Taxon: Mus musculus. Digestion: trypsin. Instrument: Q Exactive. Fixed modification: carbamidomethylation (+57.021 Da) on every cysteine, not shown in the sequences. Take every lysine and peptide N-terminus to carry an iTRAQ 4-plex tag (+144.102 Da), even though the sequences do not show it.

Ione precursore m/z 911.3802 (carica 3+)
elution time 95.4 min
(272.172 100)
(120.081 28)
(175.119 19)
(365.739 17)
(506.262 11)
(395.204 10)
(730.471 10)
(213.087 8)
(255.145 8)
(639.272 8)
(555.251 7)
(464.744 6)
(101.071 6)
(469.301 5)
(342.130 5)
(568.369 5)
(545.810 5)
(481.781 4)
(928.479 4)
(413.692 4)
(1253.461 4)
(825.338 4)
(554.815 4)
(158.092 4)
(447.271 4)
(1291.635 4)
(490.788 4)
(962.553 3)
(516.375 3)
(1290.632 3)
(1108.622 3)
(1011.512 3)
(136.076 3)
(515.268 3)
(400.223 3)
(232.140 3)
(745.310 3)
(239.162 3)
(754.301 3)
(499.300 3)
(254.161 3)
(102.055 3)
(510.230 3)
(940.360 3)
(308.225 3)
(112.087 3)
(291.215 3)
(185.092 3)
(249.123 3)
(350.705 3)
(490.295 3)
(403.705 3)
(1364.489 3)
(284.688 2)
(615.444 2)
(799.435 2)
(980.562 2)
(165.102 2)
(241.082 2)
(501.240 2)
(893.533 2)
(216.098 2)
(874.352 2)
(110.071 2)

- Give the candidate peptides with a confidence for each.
  - RVS[+79.9663]VCAETFNPDEEEEDNDPR: 99%

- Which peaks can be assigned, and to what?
  102.055 is imm(E); 112.087 is imm(R-NH3); 120.081 is imm(F); 158.092 is y1-NH3; 175.119 is y1; 185.092 is internal-PD-CO; 213.087 is internal-PD; 249.123 is internal-TF; 254.161 is y2-H2O; 255.145 is y2-NH3; 272.172 is y2; 284.688 is b4-H3PO4++; 342.130 is internal-PDE; 400.223 is b6-H3PO4++; 413.692 is b5++; 464.744 is b7-H3PO4++; 469.301 is b3-H3PO4; 501.240 is y4; 515.268 is b8-H3PO4++; 555.251 is b8-H2O++; 568.369 is b4-H3PO4; 745.310 is y6; 799.435 is b6-H3PO4; 874.352 is y7; 928.479 is b7-H3PO4; 1290.632 is b10-H3PO4; 1291.635 is b10-H3PO4 isotope

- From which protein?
  cAMP-dependent protein kinase type II-alpha regulatory subunit (Prkar2a, P12367), residues 94 to 114.

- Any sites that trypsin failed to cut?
  1: after R1.